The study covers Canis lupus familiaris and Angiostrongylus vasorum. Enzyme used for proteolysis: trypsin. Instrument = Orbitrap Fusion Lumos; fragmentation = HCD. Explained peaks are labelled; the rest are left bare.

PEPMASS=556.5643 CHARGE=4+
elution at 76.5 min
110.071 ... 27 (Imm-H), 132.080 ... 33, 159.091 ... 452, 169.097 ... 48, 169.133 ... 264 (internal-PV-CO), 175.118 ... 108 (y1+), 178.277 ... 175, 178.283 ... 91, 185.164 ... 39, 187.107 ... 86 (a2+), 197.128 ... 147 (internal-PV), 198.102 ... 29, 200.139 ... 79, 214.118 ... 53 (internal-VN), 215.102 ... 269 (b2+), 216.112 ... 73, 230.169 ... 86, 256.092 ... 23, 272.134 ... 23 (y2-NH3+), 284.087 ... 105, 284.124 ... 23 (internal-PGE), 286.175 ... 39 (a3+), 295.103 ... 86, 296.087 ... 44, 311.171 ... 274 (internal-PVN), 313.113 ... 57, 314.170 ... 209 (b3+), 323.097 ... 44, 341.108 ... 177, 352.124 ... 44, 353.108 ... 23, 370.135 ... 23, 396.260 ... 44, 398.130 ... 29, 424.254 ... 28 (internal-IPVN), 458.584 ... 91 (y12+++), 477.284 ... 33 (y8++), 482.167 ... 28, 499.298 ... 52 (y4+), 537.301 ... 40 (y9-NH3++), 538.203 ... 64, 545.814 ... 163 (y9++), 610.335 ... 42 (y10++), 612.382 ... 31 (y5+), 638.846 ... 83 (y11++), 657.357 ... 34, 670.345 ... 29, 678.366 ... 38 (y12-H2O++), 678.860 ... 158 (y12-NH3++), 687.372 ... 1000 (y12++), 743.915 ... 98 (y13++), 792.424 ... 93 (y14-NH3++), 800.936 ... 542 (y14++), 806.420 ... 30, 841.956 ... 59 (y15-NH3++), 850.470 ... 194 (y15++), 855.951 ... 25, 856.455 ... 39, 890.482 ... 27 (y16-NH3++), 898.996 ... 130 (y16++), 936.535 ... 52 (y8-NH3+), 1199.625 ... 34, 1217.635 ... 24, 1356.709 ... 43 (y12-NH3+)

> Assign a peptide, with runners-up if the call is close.
VDVIPVNLPGEHGQRLPINR
Confidence: secure